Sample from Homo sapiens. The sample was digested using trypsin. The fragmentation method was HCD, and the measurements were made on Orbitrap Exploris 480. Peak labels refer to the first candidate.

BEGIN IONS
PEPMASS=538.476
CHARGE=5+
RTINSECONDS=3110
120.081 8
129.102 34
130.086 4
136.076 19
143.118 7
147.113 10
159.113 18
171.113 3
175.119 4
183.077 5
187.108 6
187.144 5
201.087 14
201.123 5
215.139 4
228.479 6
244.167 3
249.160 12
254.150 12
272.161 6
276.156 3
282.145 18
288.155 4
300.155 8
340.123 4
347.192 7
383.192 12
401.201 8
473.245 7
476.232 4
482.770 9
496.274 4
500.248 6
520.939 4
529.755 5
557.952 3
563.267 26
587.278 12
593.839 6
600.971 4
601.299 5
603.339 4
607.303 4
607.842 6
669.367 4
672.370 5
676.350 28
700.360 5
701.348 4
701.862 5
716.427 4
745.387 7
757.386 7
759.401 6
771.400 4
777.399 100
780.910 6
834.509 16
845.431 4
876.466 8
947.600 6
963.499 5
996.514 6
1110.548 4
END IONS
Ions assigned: 175.119 is y1; 482.770 is y9²⁺; 607.842 is y11²⁺; 701.862 is y13²⁺; 745.387 is y14²⁺; 780.910 is y15²⁺; 520.939 is y15³⁺; 845.431 is y16²⁺; 500.248 is b4; 587.278 is b5; 700.360 is b6; 757.386 is b7; 1110.548 is b10-H2O; 672.370 is a6
Ranking:
1. REVDSIGLEEASGMHLPERPAAAPR (confidence 90%)
PTMs: none
Elemental formula: C113H186N36O38S
Calculated mass: 2687.3449 Da
Explained intensity: 14%
Backbone bonds with an ion: 11 of 24
Protein match: Bromodomain-containing protein 1 (BRD1, O95696)
Protein's organism: Homo sapiens
Observed mass: 2687.344 Da